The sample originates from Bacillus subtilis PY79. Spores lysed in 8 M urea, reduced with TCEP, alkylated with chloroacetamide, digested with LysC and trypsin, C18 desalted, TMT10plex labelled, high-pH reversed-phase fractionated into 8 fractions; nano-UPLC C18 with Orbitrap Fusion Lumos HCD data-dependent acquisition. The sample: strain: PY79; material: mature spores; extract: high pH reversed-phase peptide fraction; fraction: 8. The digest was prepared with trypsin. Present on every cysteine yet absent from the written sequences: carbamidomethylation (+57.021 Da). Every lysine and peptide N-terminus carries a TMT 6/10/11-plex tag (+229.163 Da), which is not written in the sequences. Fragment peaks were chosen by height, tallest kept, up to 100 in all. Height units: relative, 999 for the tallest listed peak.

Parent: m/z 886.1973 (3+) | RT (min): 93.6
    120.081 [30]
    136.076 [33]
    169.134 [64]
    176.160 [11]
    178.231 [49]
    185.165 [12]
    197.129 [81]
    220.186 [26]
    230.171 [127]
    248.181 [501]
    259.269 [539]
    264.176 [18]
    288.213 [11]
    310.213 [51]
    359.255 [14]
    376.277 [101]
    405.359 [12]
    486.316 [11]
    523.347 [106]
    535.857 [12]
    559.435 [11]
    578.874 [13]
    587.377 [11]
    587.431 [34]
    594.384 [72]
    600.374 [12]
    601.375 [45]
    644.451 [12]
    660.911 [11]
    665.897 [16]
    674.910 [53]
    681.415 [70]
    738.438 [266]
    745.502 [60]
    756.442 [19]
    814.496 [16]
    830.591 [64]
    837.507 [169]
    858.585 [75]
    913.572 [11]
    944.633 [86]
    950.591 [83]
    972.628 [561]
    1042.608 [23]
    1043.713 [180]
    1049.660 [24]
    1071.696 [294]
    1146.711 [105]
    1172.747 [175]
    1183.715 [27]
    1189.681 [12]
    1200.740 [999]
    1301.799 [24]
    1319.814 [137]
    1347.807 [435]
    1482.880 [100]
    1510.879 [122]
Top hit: KGTLNVEFYPVLVGSAFK
ID confidence: firm
Modified residues: only the fixed ones
Molecular formula: C118[13C]12H205N24[15N]3O31
Theoretical neutral mass: 2655.5608 Da
Share of listed intensity explained: 74%
Species: Bacillus subtilis
Measured neutral mass: 2655.570 Da
Fragment annotation: 1200.740 b7 | 972.628 b5 | 1347.807 b8 | 1071.696 b6 | 738.438 y5 | 1172.747 a7 | 837.507 y6 | 1319.814 a8 | 230.171 cleaved tag | 1510.879 b9 | 523.347 y2 | 1146.711 y9 | 376.277 y1 | 1482.880 a9 | 944.633 a5 | 950.591 y7 | 197.129 internal PV | 858.585 b4 | 594.384 y3 | 681.415 y4 | 830.591 a4 | 169.134 internal PV-CO | 745.502 b3 | 310.213 internal PVL | 587.431 b1 | 136.076 immonium Y | 120.081 immonium F | 1183.715 b7-NH3 | 1049.660 y8 | 665.897 b8-NH3 2+ | 644.451 b2 | 559.435 a1